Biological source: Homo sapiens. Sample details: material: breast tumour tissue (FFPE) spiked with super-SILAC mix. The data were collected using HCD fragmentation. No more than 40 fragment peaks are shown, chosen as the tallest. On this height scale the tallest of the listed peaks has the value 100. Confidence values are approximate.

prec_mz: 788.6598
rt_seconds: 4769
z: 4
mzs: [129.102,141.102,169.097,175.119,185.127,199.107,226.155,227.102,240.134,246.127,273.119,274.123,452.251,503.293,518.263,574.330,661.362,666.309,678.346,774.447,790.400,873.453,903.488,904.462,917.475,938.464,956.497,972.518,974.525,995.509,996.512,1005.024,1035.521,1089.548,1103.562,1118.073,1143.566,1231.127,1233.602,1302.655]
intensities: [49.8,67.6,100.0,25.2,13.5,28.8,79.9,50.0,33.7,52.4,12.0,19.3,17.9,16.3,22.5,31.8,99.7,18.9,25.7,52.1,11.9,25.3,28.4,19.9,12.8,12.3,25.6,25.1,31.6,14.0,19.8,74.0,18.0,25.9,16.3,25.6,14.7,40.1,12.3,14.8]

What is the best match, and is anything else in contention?
#1 APAPEPKPEPEPPARAPTASADAELSAQLSR - 99%

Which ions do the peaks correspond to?
141.10 → a2
169.10 → b2
175.12 → y1
199.11 → PT internal
226.16 → PK internal
227.10 → PE internal
240.13 → b3
452.25 → y8^2
503.29 → y4
574.33 → y5
661.36 → y6
678.35 → PEPKPE internal
774.45 → y7
903.49 → y8
917.48 → b9
956.50 → y19^2
974.53 → y9
996.51 → b20^2
1005.02 → y20^2
1089.55 → y10
1118.07 → y22^2
1143.57 → b11
1231.13 → y24^2

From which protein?
EF-hand domain-containing protein D1 (EFHD1, Q9BUP0), residues 31 to 61.

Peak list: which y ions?
y1, y4, y5, y6, y7, y8, y9, y10, y19, y20, y22 and y24.

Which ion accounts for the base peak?
Peak at m/z 169.097, assigned b2: the first 2 residues (AP), charge 1+.